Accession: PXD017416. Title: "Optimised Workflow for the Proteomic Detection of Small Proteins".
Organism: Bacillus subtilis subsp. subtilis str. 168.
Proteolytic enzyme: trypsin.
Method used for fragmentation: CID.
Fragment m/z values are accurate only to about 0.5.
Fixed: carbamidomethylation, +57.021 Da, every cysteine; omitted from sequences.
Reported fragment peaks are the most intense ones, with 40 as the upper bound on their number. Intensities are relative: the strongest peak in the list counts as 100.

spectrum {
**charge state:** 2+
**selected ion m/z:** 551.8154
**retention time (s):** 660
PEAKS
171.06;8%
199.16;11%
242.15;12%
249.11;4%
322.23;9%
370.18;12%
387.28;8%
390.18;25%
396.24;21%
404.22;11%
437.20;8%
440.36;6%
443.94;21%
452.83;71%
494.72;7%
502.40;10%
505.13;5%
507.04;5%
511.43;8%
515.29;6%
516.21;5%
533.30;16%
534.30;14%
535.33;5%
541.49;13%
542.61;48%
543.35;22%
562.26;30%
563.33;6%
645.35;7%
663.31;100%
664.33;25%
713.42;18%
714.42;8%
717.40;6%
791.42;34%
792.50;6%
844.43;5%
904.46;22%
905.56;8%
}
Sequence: VVIKTGDNTR (0.99)
PTMs: none | Monoisotopic mass: 1101.6142 Da | Precursor mass error: +1.8 ppm | Intensity explained: 77% | Cleavages seen: 7 of 9 | Order not fixed by the main ion series: N8-R10
Peak labels: a2 171.06, b2 199.16, y7-H2O²⁺ 387.28, y3 390.18, y7²⁺ 396.24, b4 440.36, y8-H2O²⁺ 443.94, y8²⁺ 452.83, y9²⁺ 502.40, y4 505.13, b5 541.49, precursor-H2O²⁺ 542.61, y5 562.26, y5 M+1 563.33, y6-H2O 645.35, y6 663.31, y6 M+1 664.33, b7 713.42, b7 M+1 714.42, y7 791.42, y7 M+1 792.50, y8 904.46, y8 M+1 905.56